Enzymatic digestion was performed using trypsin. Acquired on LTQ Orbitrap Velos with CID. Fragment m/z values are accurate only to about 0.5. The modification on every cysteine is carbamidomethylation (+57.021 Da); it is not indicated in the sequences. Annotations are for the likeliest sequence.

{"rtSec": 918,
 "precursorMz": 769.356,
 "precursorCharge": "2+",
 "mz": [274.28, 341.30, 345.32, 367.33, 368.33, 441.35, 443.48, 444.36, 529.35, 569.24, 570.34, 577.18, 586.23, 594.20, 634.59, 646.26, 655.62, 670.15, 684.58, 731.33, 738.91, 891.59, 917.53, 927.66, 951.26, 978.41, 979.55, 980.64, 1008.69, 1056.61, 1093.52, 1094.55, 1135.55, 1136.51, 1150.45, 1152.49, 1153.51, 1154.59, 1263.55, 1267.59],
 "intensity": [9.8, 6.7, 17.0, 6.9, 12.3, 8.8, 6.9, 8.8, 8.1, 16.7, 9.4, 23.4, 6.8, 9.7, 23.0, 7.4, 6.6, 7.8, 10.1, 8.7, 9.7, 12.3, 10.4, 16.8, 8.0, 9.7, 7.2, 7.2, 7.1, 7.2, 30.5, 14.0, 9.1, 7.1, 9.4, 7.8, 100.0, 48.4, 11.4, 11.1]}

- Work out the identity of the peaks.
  {"b5-H2O": 367.33, "b5-NH3": 368.33, "y3": 441.35, "y4": 569.24, "y9++": 577.18, "b7-NH3": 594.20, "y10++": 634.59, "y11++": 670.15, "y5": 684.58, "y7": 927.66, "b10-H2O": 951.26, "y8": 1056.61, "y9-H2O": 1135.55, "y9": 1153.51, "y9 M+1": 1154.59, "y10": 1267.59}

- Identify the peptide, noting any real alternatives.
  1. GAAANPENEDQQQR[+10.0083]	firm

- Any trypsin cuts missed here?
  None present.

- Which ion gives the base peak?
  The ion y9 gives the peak at m/z 1153.51; it corresponds to the last 9 residues (PENEDQQQR), charge 1+.

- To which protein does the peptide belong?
  Talin-2 (Tln2, Q71LX4), residues 880 to 893.